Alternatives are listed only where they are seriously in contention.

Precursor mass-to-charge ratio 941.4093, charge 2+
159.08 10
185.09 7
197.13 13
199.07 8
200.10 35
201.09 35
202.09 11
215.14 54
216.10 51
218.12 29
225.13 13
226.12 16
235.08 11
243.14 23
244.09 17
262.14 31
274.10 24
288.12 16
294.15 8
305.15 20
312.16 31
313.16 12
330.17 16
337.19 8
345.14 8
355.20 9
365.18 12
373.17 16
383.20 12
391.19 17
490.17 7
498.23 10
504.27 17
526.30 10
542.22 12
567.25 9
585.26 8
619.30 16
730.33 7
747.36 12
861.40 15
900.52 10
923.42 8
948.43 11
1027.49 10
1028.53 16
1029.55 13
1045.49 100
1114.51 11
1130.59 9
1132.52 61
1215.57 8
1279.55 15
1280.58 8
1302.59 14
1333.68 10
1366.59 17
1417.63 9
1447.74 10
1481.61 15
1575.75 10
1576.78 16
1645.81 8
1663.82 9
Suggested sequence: ELSADSM(+15.99)SPSNQDLEDK
Certainty: 99%
Other possibilities: none found
Mods: oxidation on M7
Formula: C74H120N20O35S
Theoretical neutral mass: 1880.7946 Da
Mass error: +5.0 ppm
Backbone bonds with an ion: 14 of 16
Neutral mass: 1880.804 Da
Peptide ends: one end was not made by the enzyme
Fragment ions:
1045.49,y9
1132.52,y10
215.14,a2
216.10,QD-CO internal
262.14,y2
312.16,b3-H2O
274.10,SAD internal
243.14,b2
504.27,y4
391.19,y3
244.09,QD internal
1366.59,y12
619.30,y5
330.17,b3
373.17,y3-H2O
1279.55,y11
861.40,y7
1481.61,y13
1302.59,y12-CH4SO
225.13,b2-H2O
542.22,PSNQD internal
747.36,y6
383.20,b4-H2O
948.43,y8
235.08,SM(+15.99) internal
1114.51,y10-H2O
159.08,SA internal
498.23,b5-H2O
585.26,b6-H2O
730.33,y6-NH3
185.09,SP internal

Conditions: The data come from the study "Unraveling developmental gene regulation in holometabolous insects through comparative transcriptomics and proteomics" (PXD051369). Taxonomy: Bombyx mori. The sample: material: whole animal; time: egg, freshly laid (white); stage: egg. Digestion enzyme: trypsin. The measurements used Orbitrap Exploris 480 as the mass spectrometer and HCD for fragmentation.